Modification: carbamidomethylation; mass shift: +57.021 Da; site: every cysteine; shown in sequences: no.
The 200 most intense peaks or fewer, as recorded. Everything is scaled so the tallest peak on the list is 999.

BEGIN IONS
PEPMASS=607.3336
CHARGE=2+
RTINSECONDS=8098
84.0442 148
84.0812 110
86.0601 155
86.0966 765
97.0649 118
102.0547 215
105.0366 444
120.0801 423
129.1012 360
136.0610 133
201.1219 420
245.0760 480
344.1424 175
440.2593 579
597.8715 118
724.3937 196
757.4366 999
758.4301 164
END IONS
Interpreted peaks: y4 at 440.26, y7 +GFL at 757.44, b2 +ED at 245.08, b3 +V at 344.14, a1 at 102.05, E-H2O immonium at 84.04, L/I immonium at 86.10, F immonium at 120.08
Proposed sequence: EDVLGFLPAPR
Match confidence: 0.90
PTMs: none
Formula: C56H88N14O16
Precursor mass error: +2.0 ppm
Intensity explained: 63%
Cleavages seen: 4 of 10
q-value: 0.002
Neutral mass: 1212.653 Da

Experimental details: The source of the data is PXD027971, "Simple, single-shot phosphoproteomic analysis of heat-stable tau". Organisms in this study: Macaca mulatta and Rattus norvegicus. Recorded for this sample: material: dorsolateral prefrontal cortex; time: 7 years of age; age group: young; extract: heat-stable fraction, total lysate (unenriched). Proteins were proteolysed with trypsin. Instrument | Q Exactive.